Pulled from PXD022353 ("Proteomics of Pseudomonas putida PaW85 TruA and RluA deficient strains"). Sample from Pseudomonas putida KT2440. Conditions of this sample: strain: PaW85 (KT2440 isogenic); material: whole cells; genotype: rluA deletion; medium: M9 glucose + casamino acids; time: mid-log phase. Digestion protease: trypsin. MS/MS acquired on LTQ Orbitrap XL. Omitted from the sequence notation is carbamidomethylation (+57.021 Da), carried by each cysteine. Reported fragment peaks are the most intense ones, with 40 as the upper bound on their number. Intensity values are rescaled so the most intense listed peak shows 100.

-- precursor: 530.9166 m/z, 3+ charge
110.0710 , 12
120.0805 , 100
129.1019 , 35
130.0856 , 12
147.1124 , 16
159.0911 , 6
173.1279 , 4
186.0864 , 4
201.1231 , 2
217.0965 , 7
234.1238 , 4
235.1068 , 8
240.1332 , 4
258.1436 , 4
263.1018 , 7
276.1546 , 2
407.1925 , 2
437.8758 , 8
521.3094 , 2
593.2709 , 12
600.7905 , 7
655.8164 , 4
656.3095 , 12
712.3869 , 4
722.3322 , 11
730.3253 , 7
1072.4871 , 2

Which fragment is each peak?
147.1124: y1
276.1546: y2
407.1925: y3
593.2709: y4
730.3253: y5
1072.4871: y8
600.7905: y9^2
722.3322: y11^2
263.1018: b2
129.1019: y1-H2O
130.0856: y1-NH3
258.1436: y2-H2O
655.8164: y10-H2O^2
656.3095: y10-NH3^2
235.1068: a2
110.0710: imm H
120.0805: imm F
159.0911: imm W

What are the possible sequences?
FDQKDVQHWMEK, 0.99